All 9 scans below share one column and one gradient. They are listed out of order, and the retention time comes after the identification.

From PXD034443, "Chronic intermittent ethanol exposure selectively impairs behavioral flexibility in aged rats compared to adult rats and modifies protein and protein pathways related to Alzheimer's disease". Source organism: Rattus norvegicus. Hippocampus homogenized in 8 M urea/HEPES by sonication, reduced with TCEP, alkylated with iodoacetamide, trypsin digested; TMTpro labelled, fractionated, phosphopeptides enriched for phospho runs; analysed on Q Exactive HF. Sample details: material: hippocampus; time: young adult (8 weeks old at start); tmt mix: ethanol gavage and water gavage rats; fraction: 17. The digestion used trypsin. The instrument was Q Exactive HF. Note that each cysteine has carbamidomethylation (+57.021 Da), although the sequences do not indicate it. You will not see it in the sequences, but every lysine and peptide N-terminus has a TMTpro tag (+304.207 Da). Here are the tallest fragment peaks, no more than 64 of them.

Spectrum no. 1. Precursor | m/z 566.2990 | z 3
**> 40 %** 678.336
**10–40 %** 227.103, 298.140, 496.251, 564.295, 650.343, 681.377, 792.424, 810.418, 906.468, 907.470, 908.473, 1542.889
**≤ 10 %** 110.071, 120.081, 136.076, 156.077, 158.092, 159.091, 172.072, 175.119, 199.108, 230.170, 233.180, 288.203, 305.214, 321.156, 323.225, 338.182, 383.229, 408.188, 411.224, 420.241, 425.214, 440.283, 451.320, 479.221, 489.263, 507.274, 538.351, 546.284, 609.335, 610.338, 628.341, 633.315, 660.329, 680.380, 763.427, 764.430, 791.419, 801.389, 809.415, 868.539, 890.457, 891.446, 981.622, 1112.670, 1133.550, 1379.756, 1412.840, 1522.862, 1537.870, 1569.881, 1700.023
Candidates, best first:
- DSGNIPEAIASYR - very high
Annotation:
136.076 imm(Y)
158.092 y1-17
175.119 y1
298.140 internal-PEA
305.214 cleaved tag
321.156 y2-17
338.182 y2
408.188 y3-17
411.224 internal-IPEA
420.241 b1
425.214 y3
479.221 y4-17
489.263 b2-18
496.251 y4
507.274 b2
546.284 b3-18
564.295 b3
609.335 y5
650.343 a4
660.329 b4-18
678.336 b4
763.427 a5
791.419 b5
809.415 y7
906.468 y8
RT: 59.9 min

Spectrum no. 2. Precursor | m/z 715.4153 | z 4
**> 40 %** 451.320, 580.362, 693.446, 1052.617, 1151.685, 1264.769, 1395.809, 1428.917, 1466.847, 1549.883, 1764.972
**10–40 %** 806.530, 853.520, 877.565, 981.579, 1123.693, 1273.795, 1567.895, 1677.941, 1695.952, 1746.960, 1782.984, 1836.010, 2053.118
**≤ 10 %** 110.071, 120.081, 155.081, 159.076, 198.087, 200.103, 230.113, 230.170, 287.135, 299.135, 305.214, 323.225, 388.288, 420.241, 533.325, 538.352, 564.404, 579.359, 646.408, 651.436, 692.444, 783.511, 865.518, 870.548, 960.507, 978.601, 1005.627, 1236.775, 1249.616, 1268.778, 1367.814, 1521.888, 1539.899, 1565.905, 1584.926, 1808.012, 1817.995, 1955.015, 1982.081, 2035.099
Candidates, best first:
- IVAQHQAVIMATQSAQALLEK - very high
Annotation:
110.071 imm(H)
159.076 internal-SA
200.103 internal-AQ
230.113 internal-TQ
287.135 internal-QSA
305.214 cleaved tag
451.320 y1
580.362 y2
693.446 y3
806.530 y4
853.520 b5
877.565 y5
981.579 b6
1005.627 y6
1052.617 b7
1123.693 a8
1151.685 b8
1236.775 a9
1264.769 b9
1367.814 a10
1395.809 b10
1466.847 b11
1539.899 a12
1549.883 b12-18
1567.895 b12
1677.941 b13-18
1695.952 b13
1764.972 b14-18
1782.984 b14
1836.010 b15-18
1982.081 b16
2035.099 b17-18
2053.118 b17
RT: 84.7 min

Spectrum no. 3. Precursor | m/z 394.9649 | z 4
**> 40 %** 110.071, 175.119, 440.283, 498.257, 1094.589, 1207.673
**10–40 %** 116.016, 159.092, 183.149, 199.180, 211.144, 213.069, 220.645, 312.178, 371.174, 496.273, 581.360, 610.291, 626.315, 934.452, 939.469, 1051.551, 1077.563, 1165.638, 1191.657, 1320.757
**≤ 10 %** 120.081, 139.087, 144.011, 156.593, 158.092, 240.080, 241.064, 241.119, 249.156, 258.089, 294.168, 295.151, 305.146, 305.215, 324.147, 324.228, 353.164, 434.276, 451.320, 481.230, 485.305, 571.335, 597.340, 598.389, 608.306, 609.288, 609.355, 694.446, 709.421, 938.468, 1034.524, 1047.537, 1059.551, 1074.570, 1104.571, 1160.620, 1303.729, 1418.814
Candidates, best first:
- CPLLYQWHR - very high
Annotation:
110.071 imm(H)
156.593 y2^2+
158.092 y1-17
159.092 imm(W)
175.119 y1
241.119 y3-17^2+
294.168 y2-18
295.151 y2-17
305.146 y4-17^2+
305.215 cleaved tag
312.178 y2
324.228 internal-PLL
481.230 y3-17
498.257 y3
608.306 y4-18
609.288 y4-17
626.315 y4
RT: 41.5 min

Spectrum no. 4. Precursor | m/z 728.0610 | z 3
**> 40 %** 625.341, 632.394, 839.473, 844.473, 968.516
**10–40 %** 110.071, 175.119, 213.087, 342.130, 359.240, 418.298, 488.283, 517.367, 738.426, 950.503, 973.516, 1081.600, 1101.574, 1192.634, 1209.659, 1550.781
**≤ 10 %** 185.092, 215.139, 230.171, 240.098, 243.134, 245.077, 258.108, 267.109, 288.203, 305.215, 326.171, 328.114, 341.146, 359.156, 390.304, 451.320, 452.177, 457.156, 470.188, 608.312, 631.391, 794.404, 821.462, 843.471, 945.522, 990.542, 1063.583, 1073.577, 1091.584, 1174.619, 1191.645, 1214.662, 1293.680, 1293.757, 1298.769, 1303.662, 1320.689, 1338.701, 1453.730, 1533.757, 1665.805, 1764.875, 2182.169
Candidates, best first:
- IVDPDEQLETLHEALR - very high
Annotation:
110.071 imm(H)
175.119 y1
185.092 internal-DP-28
213.087 internal-DP
215.139 internal-TL
240.098 internal-EQ-18
243.134 internal-LE
245.077 internal-DE
258.108 internal-EQ
267.109 internal-HE
288.203 y2
305.215 cleaved tag
328.114 internal-DPD
342.130 internal-PDE
359.240 y3
390.304 a1
418.298 b1
457.156 internal-DPDE
470.188 internal-PDEQ
488.283 y4
517.367 b2
608.312 y5-17
625.341 y5
632.394 b3
738.426 y6
821.462 y7-18
839.473 y7
844.473 b5
945.522 a6
950.503 y8-18
968.516 y8
973.516 b6
1063.583 y9-18
1073.577 a7
1081.600 y9
1091.584 precursor^2+
1101.574 b7
1191.645 y10-18
1192.634 y10-17
1209.659 y10
1214.662 b8
1320.689 y11-18
1338.701 y11
1453.730 y12
1533.757 y13-17
1550.781 y13
1665.805 y14
1764.875 y15
2182.169 precursor
RT: 76.3 min

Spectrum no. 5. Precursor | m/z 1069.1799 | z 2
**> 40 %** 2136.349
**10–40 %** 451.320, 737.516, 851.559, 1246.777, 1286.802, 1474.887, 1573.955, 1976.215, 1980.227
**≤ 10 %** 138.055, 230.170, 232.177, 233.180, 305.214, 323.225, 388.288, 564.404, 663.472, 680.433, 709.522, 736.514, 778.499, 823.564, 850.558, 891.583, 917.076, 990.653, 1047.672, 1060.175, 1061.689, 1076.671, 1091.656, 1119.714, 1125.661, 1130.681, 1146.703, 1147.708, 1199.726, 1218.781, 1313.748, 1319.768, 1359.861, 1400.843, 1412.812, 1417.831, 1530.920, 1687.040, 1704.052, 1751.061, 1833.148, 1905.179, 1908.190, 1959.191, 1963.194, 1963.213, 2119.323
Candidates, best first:
- KNPQAVLDVLK - very high
Annotation:
305.214 cleaved tag
451.320 y1
564.404 y2
663.472 y3
680.433 b7^2+
709.522 a1
737.516 b1
778.499 y4
823.564 a2
851.559 b2
891.583 y5
990.653 y6
1060.175 precursor-18^2+
1061.689 y7
1076.671 b4
1119.714 a5
1130.681 b5-17
1147.708 b5
1218.781 a6
1246.777 b6
1286.802 y9
1359.861 b7
1400.843 y10
1474.887 b8
1573.955 b9
1687.040 b10
RT: 70.9 min

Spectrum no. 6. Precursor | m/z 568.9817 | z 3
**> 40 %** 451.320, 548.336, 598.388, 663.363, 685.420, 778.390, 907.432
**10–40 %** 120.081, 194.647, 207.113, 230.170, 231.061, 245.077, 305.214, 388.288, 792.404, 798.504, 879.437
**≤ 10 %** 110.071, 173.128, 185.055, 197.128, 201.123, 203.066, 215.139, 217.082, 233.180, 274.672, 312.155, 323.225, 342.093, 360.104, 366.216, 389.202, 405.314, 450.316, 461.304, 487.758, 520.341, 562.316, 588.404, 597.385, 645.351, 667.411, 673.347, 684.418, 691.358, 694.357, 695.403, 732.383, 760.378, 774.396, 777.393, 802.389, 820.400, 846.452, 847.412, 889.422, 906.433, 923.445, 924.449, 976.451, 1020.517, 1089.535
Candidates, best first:
- ATADDELSFK - very high
Annotation:
120.081 imm(F)
173.128 internal-LS-28
201.123 internal-LS
203.066 internal-DD-28
217.082 internal-DE-28
231.061 internal-DD
245.077 internal-DE
305.214 cleaved tag
342.093 internal-DDE-18
360.104 internal-DDE
451.320 y1
520.341 a3
548.336 b3
598.388 y2
645.351 b4-18
663.363 b4
667.411 y3-18
685.420 y3
760.378 b5-18
778.390 b5
798.504 y4
879.437 a6
889.422 b6-18
907.432 b6
1020.517 b7
1089.535 b8-18
RT: 52.0 min

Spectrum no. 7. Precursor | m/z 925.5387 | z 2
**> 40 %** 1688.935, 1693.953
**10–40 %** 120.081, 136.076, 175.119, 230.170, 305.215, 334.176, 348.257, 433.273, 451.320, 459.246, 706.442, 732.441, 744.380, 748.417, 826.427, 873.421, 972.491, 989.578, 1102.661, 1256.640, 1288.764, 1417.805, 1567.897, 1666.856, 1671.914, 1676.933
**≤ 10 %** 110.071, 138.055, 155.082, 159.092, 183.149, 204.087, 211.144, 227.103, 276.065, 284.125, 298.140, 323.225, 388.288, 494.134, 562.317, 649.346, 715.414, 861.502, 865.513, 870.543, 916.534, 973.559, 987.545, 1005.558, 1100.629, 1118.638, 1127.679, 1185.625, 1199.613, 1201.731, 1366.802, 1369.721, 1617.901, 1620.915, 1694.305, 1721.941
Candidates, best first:
- QESVLGSIPLLSFR - very high
Annotation:
120.081 imm(F)
175.119 y1
305.215 cleaved tag
433.273 b1
562.317 b2
649.346 b3
715.414 y6-17
732.441 y6
748.417 b4
861.502 b5
916.534 precursor-18^2+
987.545 b7-18
989.578 y9
1005.558 b7
1100.629 b8-18
1102.661 y10
1118.638 b8
1201.731 y11
1288.764 y12
1417.805 y13
RT: 97.3 min

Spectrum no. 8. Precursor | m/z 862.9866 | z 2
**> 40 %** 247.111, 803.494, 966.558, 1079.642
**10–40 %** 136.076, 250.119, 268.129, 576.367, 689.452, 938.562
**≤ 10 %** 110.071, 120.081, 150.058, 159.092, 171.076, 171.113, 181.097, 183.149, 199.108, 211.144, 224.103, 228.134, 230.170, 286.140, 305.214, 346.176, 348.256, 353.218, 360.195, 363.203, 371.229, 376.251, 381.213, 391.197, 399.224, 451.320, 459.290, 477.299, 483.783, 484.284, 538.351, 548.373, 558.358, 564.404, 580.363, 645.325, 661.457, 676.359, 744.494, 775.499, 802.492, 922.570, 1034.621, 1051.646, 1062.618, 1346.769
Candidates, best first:
- ATVLNYLPTCIR - high
Annotation:
136.076 imm(Y)
171.113 internal-PT-28
181.097 internal-PT-18
183.149 internal-LP-28
199.108 internal-PT
211.144 internal-LP
228.134 internal-LN
305.214 cleaved tag
348.256 a1
376.251 b1
391.197 internal-LNY
459.290 b2-18
477.299 b2
548.373 a3
558.358 b3-18
576.367 b3
661.457 a4
689.452 b4
775.499 a5
803.494 b5
938.562 a6
966.558 b6
1051.646 a7
1062.618 b7-17
1079.642 b7
RT: 105.8 min

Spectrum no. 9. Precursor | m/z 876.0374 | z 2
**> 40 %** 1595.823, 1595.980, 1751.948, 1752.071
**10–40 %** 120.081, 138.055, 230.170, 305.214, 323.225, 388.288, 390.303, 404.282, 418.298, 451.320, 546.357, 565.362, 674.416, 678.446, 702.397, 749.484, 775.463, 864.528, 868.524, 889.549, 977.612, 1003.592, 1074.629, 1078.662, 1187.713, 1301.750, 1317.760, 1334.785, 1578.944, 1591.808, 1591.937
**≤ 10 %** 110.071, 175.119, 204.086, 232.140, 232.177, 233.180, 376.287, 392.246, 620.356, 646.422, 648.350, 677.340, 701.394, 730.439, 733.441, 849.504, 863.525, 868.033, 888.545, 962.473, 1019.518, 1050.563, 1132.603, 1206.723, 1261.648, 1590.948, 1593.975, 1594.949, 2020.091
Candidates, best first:
- LQQTLNALNK - very high
Annotation:
305.214 cleaved tag
390.303 a1
418.298 b1
451.320 y1
546.357 b2
565.362 y2
646.422 a3
674.416 b3
678.446 y3
749.484 y4
775.463 b4
863.525 y5
888.545 b5
1187.713 y8-18
RT: 70.4 min